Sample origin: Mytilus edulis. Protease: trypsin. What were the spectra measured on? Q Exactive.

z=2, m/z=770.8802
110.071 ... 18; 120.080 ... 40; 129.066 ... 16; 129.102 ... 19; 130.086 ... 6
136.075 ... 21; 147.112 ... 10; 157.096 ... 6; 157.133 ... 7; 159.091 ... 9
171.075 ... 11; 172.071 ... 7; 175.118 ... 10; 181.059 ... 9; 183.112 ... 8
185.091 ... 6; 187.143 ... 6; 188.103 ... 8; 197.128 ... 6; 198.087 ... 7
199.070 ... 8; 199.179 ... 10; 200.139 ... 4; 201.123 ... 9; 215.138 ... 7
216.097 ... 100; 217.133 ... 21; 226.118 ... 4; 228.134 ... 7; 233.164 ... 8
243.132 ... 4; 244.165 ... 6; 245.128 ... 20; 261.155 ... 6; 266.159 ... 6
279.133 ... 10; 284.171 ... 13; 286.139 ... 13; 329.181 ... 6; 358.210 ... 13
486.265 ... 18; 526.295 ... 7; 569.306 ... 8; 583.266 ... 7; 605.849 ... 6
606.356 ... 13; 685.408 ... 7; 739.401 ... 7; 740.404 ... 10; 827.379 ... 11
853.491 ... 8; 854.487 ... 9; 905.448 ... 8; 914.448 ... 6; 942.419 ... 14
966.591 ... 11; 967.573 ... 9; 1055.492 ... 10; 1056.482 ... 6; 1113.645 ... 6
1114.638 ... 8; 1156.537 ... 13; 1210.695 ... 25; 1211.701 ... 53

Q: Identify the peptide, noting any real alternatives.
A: {"VGEVTLDMIYGGMR": "99%"}

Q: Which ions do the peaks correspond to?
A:
136.075 Imm-Y
129.102 a2
486.265 b5
942.419 y8
1156.537 y10
286.139 b3
827.379 y7
175.118 y1
1055.492 y9
583.266 y5
157.096 b2

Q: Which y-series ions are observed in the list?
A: y1, y5, y7, y8, y9 and y10.

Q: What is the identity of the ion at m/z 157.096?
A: The signal at m/z 157.096 is annotated b2: the first 2 residues (VG), charge 1+.

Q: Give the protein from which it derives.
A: Citrate synthase (MEDL_8294, A0A8S3QET5), residues 62 to 75.

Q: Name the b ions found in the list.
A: b2, b3 and b5.